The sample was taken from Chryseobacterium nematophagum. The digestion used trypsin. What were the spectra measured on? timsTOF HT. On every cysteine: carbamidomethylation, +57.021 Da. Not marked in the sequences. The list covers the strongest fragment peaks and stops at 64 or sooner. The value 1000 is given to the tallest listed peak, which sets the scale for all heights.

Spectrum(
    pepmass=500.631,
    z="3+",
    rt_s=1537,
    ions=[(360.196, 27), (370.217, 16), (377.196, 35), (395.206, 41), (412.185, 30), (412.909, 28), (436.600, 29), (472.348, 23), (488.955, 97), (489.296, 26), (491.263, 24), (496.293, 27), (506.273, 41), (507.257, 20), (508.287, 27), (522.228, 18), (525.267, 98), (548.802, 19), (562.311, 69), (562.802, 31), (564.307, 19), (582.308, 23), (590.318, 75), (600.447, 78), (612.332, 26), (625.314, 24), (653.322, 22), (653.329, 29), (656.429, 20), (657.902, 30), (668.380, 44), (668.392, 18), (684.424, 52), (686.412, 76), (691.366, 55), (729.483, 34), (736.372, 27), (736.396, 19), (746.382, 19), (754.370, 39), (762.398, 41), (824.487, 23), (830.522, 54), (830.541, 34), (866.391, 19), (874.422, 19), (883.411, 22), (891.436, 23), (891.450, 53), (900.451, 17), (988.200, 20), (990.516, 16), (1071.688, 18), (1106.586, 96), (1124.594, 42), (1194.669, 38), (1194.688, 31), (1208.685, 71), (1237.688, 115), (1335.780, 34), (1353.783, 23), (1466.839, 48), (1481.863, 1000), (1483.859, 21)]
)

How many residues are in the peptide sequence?
Residue count: 13.

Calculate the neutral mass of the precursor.
The neutral mass is 1498.871 Da, from (m/z − 1.00728) × 3.

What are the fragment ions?
472.348  y4
600.447  y5
729.483  y6
830.541  y7
1071.688  y9
657.902  y11(2+)
686.412  y12(2+)
900.451  b8
1353.783  b12
412.185  b4-NH3
525.267  b5-NH3
653.322  b6-NH3
754.370  b7-NH3
377.196  b7-H2O(2+)
883.411  b8-NH3
1124.594  b10-NH3
562.311  b10-H2O(2+)
562.802  b10-NH3(2+)
1237.688  b11-NH3
1335.780  b12-H2O
668.380  b12-H2O(2+)

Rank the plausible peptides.
QGDKIQTEKLIVK (0.99)
Another precursor seems to contribute: KEHLVEATNTEVK (3+, m/z 499.93): b3 395.206, b4 508.287, y5 590.318, y6 691.366, y7 762.398, y8 891.450, y9 990.516